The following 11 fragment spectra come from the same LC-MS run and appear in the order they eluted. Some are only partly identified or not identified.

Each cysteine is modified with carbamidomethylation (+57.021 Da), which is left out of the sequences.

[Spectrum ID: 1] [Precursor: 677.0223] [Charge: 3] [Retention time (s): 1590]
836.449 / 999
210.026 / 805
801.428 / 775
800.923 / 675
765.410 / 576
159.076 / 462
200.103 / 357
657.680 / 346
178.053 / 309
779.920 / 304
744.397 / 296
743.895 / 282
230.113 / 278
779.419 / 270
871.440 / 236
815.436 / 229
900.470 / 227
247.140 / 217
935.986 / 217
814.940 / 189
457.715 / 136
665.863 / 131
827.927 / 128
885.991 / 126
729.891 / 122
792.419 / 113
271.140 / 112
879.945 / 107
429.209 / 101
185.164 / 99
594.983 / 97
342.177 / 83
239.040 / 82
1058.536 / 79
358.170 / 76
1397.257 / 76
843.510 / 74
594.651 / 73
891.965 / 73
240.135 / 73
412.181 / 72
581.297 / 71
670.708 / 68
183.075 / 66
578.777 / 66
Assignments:
y7 843.510
y12²⁺ 665.863
y13²⁺ 729.891
y14²⁺ 765.410
y15²⁺ 800.923
y16²⁺ 836.449
y17²⁺ 900.470
y18²⁺ 935.986
b2 159.076
b3 230.113
b4 358.170
b5 429.209
y15-NH3²⁺ 792.419
y16-NH3²⁺ 827.927
y17-NH3²⁺ 891.965
b5-NH3 412.181
internal AQ 200.103
internal AAQ 271.140
internal AAQA 342.177
y15²⁺ isotope 801.428
Putative IDs:
  SAAQAAAQTNSNAAGKQLRK[Carbamyl] (confidence 15%)
  SAAQAAAQTNSNAAGK[Carbamyl]QLRK (confidence 10%)
These differ only in where the modification sits.

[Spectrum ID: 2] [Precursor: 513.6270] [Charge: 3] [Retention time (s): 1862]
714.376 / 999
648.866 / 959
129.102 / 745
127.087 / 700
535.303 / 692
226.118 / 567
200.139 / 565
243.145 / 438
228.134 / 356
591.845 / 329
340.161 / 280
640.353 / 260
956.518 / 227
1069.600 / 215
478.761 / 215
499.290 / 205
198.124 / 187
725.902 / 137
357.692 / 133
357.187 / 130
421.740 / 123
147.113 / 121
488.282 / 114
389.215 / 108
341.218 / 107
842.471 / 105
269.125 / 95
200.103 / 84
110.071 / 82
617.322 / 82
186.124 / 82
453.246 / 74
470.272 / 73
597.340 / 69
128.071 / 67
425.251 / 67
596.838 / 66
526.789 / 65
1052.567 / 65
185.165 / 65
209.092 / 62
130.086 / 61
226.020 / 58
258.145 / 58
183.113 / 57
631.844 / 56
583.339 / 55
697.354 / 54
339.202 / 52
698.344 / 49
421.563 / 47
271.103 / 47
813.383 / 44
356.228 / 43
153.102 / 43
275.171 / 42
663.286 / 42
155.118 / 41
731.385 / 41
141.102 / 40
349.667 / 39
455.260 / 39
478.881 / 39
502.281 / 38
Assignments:
y1 147.113
y2 275.171
y3 389.215
y4 488.282
y5 617.322
y6 714.376
y6²⁺ 357.692
y7 842.471
y7²⁺ 421.740
y8 956.518
y8²⁺ 478.761
y9 1069.600
y9²⁺ 535.303
y10²⁺ 591.845
y11²⁺ 648.866
b2 243.145
b3 357.187
b4 470.272
y1-H2O 129.102
y1-NH3 130.086
y2-NH3 258.145
y6-NH3 697.354
y9-NH3 1052.567
y9-NH3²⁺ 526.789
y11-NH3²⁺ 640.353
y12-NH3²⁺ 725.902
b2-NH3 226.118
b3-NH3 340.161
b4-NH3 453.246
internal NI-CO 200.139
internal NI 228.134
internal NIL 341.218
internal LNK 356.228
internal NILN 455.260
Putative IDs:
  AK[Carbamyl]NILNKPEVNQK (confidence 85%)

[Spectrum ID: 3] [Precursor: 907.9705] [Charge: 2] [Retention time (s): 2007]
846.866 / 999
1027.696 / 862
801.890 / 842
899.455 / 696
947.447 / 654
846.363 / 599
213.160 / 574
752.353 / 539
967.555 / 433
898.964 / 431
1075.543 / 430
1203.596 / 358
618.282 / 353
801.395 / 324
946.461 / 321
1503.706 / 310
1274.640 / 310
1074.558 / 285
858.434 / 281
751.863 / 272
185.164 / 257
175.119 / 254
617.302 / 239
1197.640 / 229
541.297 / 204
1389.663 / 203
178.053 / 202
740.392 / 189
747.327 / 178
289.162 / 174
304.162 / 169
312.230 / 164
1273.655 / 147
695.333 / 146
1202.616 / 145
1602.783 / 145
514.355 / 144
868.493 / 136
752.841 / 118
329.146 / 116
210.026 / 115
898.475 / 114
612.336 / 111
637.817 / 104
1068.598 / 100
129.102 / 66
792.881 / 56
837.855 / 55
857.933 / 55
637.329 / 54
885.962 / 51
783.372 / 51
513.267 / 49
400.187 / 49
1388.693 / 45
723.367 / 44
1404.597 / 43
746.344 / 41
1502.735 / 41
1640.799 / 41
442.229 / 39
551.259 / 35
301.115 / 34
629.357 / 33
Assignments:
y1 175.119
y2 304.162
y5 618.282
y6 747.327
y8 947.447
y9 1075.543
y10 1203.596
y11 1274.640
y11²⁺ 637.817
y12 1389.663
y12²⁺ 695.333
y13 1503.706
y13²⁺ 752.353
y14 1602.783
y14²⁺ 801.890
y15²⁺ 858.434
b2 213.160
b3 312.230
b5 541.297
b6 612.336
b7 740.392
b8 868.493
b9 967.555
b10 1068.598
b11 1197.640
b15 1640.799
y14-H2O²⁺ 792.881
b7-NH3 723.367
a2 185.164
p-H2O²⁺ 898.964
p-NH3²⁺ 899.455
internal NDA 301.115
internal VND 329.146
internal LVND 442.229
Putative IDs:
  VLVNDAQKVTEGQQ[Deamidated]ER (confidence 70%)
  VLVNDAQKVTEGQ[Deamidated]QER (confidence 25%)
These differ only in where the modification sits.

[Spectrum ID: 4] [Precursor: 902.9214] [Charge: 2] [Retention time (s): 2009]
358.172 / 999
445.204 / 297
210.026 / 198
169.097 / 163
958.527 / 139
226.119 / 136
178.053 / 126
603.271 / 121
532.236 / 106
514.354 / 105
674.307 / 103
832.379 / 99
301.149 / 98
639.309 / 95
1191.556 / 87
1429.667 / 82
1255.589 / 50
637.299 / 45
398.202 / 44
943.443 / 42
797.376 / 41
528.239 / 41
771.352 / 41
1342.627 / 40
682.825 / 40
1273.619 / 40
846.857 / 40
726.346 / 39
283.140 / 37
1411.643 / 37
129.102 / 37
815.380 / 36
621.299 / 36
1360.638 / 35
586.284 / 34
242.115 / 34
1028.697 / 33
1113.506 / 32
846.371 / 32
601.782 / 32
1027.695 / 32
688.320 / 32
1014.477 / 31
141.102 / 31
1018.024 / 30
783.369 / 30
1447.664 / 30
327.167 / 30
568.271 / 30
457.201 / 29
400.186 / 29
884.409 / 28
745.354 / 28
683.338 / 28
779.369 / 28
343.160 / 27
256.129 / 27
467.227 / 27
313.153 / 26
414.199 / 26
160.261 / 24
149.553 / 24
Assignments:
y5 358.172
y6 445.204
y7 532.236
y8 603.271
y9 674.307
y10 745.354
y11 832.379
b7 586.284
b10 815.380
b16 1273.619
b17 1360.638
b18 1447.664
b3-H2O 242.115
b7-H2O 568.271
b8-H2O 639.309
b9-H2O 726.346
b10-H2O 797.376
b11-H2O 884.409
b14-H2O 1113.506
b16-H2O 1255.589
b17-H2O 1342.627
b18-H2O 1429.667
internal AP-CO 141.102
internal AP 169.097
internal PAG 226.119
internal APS 256.129
internal PAGG 283.140
internal SAAA 301.149
internal APSA 327.167
internal ASSP 343.160
internal PSAAA 398.202
Putative IDs:
  STAPSAAASASASAAASSPAGGG (confidence 90%)

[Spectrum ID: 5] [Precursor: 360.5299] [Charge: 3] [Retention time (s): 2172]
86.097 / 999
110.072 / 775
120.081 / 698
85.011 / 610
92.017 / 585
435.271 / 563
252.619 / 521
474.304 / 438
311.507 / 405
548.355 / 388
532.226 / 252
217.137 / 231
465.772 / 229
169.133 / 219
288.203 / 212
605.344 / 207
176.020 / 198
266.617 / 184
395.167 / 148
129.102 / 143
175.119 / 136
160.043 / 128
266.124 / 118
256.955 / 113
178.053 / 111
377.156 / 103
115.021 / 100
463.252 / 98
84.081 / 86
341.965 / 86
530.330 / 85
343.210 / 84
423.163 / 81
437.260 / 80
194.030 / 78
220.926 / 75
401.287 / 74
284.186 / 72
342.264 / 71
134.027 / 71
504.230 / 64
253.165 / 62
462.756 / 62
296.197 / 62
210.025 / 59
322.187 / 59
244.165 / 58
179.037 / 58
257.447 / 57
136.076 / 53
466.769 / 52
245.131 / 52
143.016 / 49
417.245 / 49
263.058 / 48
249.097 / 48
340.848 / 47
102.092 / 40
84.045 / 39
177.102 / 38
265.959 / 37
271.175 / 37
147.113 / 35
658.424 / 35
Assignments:
y2 322.187
y3 435.271
y4 548.355
y5²⁺ 343.210
b2 266.124
b3 395.167
b4 532.226
b4²⁺ 266.617
y7-H2O²⁺ 462.756
y7-NH3²⁺ 463.252
b2-NH3 249.097
b3-H2O 377.156
a4 504.230
Imm-E-H2O 84.045
Imm-L/I 86.097
Imm-H 110.072
Imm-F 120.081
Putative IDs:
  HQEHILRF (confidence 98%)

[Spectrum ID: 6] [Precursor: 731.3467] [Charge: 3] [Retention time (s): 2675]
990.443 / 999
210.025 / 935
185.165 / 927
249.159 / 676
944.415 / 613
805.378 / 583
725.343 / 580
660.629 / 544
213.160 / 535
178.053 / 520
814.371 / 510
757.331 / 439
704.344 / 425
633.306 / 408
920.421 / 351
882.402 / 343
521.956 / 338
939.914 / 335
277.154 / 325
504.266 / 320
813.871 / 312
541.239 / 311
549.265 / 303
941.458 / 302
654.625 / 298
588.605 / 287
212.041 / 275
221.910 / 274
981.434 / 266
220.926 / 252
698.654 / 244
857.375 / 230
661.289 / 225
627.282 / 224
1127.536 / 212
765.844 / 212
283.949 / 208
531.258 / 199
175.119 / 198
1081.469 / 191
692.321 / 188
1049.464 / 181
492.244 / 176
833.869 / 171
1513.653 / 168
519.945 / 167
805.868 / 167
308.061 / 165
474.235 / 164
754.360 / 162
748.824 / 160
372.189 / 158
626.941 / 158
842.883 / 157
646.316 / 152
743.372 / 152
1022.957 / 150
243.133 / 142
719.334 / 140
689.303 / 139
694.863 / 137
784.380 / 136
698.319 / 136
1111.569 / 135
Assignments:
y1 175.119
y3 492.244
y6 857.375
y7 944.415
y8 1081.469
y8²⁺ 541.239
y12 1513.653
y12²⁺ 757.331
y13²⁺ 813.871
y14²⁺ 882.402
y15²⁺ 939.914
y16²⁺ 990.443
y16³⁺ 660.629
b2 213.160
b10 1111.569
y12-NH3²⁺ 748.824
y16-H2O²⁺ 981.434
b5-NH3 549.265
a2 185.165
p-H2O³⁺ 725.343
y13²⁺ isotope 814.371
Putative IDs:
  VLTN[Deamidated]HIHTGHHSSMFWMR (confidence 98%)

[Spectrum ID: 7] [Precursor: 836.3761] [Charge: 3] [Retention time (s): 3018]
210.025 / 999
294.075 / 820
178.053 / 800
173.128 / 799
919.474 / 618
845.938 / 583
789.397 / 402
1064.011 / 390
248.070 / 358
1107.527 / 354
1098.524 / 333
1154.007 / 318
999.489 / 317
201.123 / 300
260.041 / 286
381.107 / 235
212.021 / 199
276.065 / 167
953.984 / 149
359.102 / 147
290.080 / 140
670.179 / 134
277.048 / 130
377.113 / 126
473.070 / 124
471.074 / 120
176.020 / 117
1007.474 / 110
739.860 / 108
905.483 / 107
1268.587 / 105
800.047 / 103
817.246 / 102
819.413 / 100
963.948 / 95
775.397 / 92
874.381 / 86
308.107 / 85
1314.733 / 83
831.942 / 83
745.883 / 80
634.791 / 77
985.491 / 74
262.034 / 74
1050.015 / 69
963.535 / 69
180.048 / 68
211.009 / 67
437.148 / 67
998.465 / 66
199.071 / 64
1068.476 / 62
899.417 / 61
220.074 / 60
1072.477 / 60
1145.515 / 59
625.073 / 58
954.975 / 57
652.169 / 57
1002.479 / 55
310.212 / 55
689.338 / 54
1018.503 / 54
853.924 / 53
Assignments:
y2 294.075
y3 381.107
y5 670.179
y6 817.246
y17²⁺ 1072.477
y18²⁺ 1154.007
b2 201.123
b7 874.381
b8 1002.479
b10 1268.587
b10²⁺ 634.791
b12²⁺ 739.860
b13²⁺ 789.397
b14²⁺ 845.938
b15²⁺ 919.474
b16²⁺ 999.489
b17²⁺ 1064.011
b18²⁺ 1107.527
y2-H2O 276.065
y5-H2O 652.169
b18-H2O²⁺ 1098.524
a2 173.128
internal SC-CO 220.074
internal SC 248.070
internal CE 290.080
internal FC 308.107
internal PLV 310.212
internal CES-H2O 359.102
internal CES 377.113
internal FCE 437.148
Putative IDs:
  TVYCNVHKHEPLVLFCESCD (confidence 99%)

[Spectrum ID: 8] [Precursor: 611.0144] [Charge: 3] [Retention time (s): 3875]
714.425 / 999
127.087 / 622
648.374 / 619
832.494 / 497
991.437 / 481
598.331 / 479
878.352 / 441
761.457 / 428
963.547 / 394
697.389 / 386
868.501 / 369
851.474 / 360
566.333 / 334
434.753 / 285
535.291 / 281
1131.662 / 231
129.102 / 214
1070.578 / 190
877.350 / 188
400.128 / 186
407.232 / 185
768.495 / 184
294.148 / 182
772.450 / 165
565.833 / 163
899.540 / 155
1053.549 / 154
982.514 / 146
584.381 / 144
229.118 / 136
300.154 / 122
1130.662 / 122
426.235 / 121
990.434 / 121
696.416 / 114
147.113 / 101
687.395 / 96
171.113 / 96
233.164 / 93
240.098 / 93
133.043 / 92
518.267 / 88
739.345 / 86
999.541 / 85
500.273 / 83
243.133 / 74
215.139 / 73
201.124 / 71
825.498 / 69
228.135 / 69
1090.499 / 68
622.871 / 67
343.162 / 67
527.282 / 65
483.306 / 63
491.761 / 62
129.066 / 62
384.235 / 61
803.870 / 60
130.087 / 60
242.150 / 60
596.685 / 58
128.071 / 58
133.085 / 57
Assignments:
y1 147.113
y2 294.148
y3 407.232
y4 535.291
y5 648.374
y6 761.457
y7 832.494
b3 384.235
b4 483.306
b5 598.331
b7 868.501
b7²⁺ 434.753
b8 999.541
b8²⁺ 500.273
b9 1070.578
y1-H2O 129.102
y1-NH3 130.087
y4-NH3 518.267
y7-CH4SO 768.495
y8-CH4SO 899.540
b7-NH3 851.474
b8-NH3 982.514
b8-NH3²⁺ 491.761
b9-NH3 1053.549
b9-NH3²⁺ 527.282
internal VQ 228.135
internal LQ 242.150
internal QVD 343.162
Putative IDs:
  RVQVDVK[Carbamyl]MAILQIM[Oxidation]K (confidence 90%)

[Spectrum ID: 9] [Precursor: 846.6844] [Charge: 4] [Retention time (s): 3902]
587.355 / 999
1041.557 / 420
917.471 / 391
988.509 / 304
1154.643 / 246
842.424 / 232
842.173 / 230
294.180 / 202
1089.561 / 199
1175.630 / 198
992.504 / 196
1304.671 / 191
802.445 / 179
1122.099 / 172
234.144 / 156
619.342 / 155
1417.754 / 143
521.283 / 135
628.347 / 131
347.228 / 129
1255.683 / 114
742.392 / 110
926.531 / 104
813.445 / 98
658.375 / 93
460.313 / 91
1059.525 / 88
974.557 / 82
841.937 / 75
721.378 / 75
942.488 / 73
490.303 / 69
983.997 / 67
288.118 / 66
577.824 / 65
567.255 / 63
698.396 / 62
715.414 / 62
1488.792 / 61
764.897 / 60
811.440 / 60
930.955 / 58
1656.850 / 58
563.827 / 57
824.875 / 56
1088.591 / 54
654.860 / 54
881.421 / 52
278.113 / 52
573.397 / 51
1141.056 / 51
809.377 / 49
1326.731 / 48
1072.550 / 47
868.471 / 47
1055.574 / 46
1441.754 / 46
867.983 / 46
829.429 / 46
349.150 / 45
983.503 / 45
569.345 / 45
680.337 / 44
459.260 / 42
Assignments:
y2 234.144
y3 347.228
y6 658.375
y9 974.557
y15²⁺ 811.440
y16²⁺ 867.983
b13²⁺ 824.875
b14²⁺ 881.421
b15²⁺ 930.955
b18²⁺ 1059.525
b19²⁺ 1141.056
y12-H2O 1304.671
y13-H2O 1417.754
p-NH3⁴⁺ 842.173
internal GYQ 349.150
p-NH3⁴⁺ isotope 842.424
Putative IDs:
  NLYRDVMVENYNHLVSLGYQTSKPDVLSK as its M+1 isotope (confidence 90%)

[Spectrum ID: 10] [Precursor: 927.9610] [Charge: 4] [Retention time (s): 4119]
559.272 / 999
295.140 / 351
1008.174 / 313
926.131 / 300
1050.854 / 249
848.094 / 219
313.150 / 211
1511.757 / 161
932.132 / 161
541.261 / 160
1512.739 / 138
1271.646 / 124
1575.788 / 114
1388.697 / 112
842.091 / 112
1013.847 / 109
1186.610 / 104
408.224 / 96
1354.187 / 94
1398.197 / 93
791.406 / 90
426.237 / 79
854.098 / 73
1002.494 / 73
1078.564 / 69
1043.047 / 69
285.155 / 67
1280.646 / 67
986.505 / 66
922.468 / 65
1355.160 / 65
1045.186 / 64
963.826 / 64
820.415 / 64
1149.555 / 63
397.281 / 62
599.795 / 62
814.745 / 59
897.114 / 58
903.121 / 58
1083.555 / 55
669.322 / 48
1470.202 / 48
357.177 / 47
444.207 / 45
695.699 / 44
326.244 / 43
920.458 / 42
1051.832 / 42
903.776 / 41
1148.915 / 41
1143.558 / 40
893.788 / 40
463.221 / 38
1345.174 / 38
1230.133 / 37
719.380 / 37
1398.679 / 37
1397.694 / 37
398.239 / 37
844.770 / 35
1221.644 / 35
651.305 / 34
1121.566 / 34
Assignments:
y6 559.272
b3 326.244
b4 397.281
b16²⁺ 986.505
b17²⁺ 1043.047
b17³⁺ 695.699
b18²⁺ 1078.564
b18³⁺ 719.380
b20²⁺ 1186.610
b20³⁺ 791.406
b21³⁺ 820.415
b22²⁺ 1280.646
b22³⁺ 854.098
b23²⁺ 1354.187
b23³⁺ 903.121
b24²⁺ 1397.694
b24³⁺ 932.132
b26²⁺ 1511.757
b26³⁺ 1008.174
b27²⁺ 1575.788
b27³⁺ 1050.854
y5-H2O 444.207
y6-H2O 541.261
y7-H2O 669.322
b22-H2O²⁺ 1271.646
b23-H2O²⁺ 1345.174
b24-H2O²⁺ 1388.697
internal PGGT 313.150
internal LDQ 357.177
internal PGGTL 426.237
internal FSLD 463.221
b24²⁺ isotope 1398.197
Putative IDs:
  VLLALFCHEPCRPLHQLATDSTFSLDQPGGTLD (confidence 90%)

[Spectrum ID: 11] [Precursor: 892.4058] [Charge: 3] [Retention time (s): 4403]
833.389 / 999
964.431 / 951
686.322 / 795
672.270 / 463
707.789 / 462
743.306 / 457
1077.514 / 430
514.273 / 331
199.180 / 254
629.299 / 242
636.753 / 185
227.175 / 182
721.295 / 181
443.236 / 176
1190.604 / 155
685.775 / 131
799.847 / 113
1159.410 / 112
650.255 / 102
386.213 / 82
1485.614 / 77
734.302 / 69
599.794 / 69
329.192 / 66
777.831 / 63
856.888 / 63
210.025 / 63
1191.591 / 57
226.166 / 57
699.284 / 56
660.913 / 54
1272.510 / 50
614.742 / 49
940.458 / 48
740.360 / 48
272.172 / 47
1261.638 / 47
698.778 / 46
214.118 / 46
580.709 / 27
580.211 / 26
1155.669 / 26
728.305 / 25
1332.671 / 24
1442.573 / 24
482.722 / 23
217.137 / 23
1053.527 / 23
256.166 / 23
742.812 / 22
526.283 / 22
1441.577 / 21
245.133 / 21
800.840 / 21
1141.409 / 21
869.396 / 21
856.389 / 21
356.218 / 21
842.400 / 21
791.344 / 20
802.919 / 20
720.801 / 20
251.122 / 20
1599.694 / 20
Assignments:
y2 272.172
y3 329.192
y4 386.213
y5 443.236
y6 514.273
y7 629.299
y8 686.322
y9 833.389
y10 964.431
y10²⁺ 482.722
y11 1077.514
y12 1190.604
y13 1261.638
y14 1332.671
b2 227.175
b3 356.218
b11 1159.410
b12 1272.510
b15 1485.614
b5-H2O 526.283
b11-H2O 1141.409
a2 199.180
internal AAA 214.118
internal LM-CO 217.137
internal LM 245.133
internal AIA 256.166
Putative IDs:
  LIESTSTMDGAIAAALLMFGDAGGGPR, carrying an iron(III) ion in place of three protons (+52.911 Da) at an undetermined site (confidence 90%)

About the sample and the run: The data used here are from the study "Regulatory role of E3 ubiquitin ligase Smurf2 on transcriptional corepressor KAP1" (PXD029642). Organism(s): Homo sapiens. The sample: strain: HEK293T; material: cells; genotype: FLAG-KAP1 overexpression. Peptides were generated by digestion with trypsin. Acquisition: HCD on Q Exactive.